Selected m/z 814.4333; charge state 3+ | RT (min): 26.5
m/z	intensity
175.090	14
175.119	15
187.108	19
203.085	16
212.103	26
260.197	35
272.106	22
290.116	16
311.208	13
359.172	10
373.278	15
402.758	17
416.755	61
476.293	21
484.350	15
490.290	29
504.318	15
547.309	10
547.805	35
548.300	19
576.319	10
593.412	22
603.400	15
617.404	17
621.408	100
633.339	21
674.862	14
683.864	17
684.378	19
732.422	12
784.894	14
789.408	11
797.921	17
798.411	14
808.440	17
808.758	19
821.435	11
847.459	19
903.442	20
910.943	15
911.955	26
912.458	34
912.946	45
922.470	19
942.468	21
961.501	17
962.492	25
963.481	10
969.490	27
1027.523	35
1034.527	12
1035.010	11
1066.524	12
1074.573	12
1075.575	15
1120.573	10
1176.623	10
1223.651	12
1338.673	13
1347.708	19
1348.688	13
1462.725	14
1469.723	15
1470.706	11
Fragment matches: nothing assigned
Plausible peptides: no peptide assigned

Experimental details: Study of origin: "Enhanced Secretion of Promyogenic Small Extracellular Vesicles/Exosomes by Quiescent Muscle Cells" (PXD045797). The material is from Mus musculus. The study asks how small extracellular vesicles (exosomes) secreted by C2C12 muscle cells differ between cell states: proliferating myoblasts, quiescent (G0) myoblasts and differentiated myotubes. Exosomes were purified by ultracentrifugation and profiled by LC-MS/MS proteomics. The sample: strain: C2C12A2 myoblast subclone; material: small extracellular vesicles (exosomes) from culture supernatant; extract: ultracentrifugation exosome pellet, SDS-PAGE in-gel trypsin digest. Cleaved with trypsin. Setup: Orbitrap Exploris 240, HCD.